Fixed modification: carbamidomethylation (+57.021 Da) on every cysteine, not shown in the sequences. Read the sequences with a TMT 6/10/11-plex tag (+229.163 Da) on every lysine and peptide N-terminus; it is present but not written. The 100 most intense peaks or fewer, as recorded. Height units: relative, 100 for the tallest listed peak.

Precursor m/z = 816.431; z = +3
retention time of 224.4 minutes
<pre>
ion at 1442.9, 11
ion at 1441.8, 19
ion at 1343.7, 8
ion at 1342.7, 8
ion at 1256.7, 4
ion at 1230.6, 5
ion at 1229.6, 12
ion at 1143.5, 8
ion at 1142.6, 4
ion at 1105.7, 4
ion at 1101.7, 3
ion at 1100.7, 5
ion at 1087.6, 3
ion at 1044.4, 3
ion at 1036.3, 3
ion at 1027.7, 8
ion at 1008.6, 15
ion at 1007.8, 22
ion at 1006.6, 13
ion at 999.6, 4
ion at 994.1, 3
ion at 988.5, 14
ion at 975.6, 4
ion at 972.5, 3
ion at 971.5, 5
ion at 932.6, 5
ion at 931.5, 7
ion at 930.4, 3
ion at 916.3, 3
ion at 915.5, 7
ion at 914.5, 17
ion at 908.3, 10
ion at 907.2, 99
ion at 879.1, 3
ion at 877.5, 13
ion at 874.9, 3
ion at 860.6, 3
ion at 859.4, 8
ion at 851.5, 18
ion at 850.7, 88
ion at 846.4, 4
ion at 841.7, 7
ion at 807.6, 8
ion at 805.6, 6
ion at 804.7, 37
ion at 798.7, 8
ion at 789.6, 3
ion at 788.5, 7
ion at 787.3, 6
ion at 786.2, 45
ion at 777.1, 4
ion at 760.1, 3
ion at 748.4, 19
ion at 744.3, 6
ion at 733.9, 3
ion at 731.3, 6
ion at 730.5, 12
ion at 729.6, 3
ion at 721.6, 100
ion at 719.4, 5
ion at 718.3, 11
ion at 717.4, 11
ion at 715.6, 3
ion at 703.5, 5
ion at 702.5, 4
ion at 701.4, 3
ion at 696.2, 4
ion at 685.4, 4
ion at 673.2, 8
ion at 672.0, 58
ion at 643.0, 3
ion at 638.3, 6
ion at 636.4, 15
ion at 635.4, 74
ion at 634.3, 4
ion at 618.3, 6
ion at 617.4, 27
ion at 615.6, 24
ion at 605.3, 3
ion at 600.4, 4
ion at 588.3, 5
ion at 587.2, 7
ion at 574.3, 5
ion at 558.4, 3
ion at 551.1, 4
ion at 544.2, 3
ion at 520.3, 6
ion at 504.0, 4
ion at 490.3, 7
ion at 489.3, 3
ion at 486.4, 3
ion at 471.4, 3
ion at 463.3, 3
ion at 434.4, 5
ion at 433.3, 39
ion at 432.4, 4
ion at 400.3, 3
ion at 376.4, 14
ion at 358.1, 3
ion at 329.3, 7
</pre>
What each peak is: y1 = 376.4, y2 = 433.3, y3 = 520.3, y4 = 635.4, y5 = 748.4, y6 = 877.5, y7 = 1006.6, y8 = 1105.7, b1 = 329.3, b2 = 400.3, b4 = 558.4, b6 = 744.3, b9 = 971.5, b10 = 1100.7, b11 = 1229.6, b11++ = 615.6, b12 = 1342.7, b12++ = 672.0, b13 = 1441.8, b13++ = 721.6, b14++ = 786.2, b15++ = 850.7, b16++ = 907.2, b18++ = 1007.8, y4-H2O = 617.4, y7-H2O = 988.5, y8-H2O = 1087.6, b19-H2O++ = 1027.7, y2 iso1 = 434.4, y4-H2O iso1 = 618.3, y4 iso1 = 636.4, b9 iso1 = 972.5, b10 iso1 = 1101.7, b11 iso1 = 1230.6, b12 iso1 = 1343.7, b13 iso1 = 1442.9
Best match: VAGTGEGGLEELVEELN(deam)SGK
ID confidence: 0.98
Calculated monoisotopic mass: 2446.2845 Da; Protein: Drebrin-like protein (Dbnl, Q9JHL4); Protein's organism: Rattus norvegicus; Observed mass: 2446.271 Da; Order not shown by the fragments: G3-T4, G5-E6, G7-L9

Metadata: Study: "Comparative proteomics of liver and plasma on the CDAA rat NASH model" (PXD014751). The sample analysed here came from Rattus norvegicus. Sample details: strain: Han Wistar (RjHan:WI); time: 12 weeks on diet; diet: CDAA and CSAA animals mixed in one TMT plex. Proteolytic enzyme: trypsin. The instrument in this experiment was Orbitrap Fusion Lumos; ions were fragmented by CID. Fragment masses are of low resolution, good to about 0.5 m/z.